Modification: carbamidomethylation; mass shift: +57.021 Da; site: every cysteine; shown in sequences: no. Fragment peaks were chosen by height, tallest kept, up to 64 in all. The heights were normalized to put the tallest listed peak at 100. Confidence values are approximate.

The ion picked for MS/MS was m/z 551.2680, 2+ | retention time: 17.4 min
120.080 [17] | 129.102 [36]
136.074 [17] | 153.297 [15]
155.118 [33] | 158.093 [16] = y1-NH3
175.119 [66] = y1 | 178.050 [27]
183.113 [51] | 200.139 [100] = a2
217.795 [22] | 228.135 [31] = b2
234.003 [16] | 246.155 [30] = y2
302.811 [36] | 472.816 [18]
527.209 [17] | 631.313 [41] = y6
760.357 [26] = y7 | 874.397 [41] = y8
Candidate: NLNEGAQEAR (99%)
Chemical formula: C43H72N16O18 | Calculated mass: 1100.5210 Da | Precursor error: +0.4 ppm | From protein: Negative regulator of flagellin synthesis (flgM, P96974) | Position in protein: 19-28 | Species: Proteus mirabilis | Precursor neutral mass: 1100.521 Da | Residues the ladder does not order: N1-L2, G5-E8

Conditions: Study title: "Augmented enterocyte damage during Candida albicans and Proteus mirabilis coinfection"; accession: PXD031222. Species in the dataset: Candida albicans and Proteus mirabilis HI4320. Sample conditions: strain: HI4320; medium: KBM cell culture medium; treatment: none (unconditioned medium); time: 5 h. Cleaved with trypsin. Acquisition instrument: Q Exactive HF.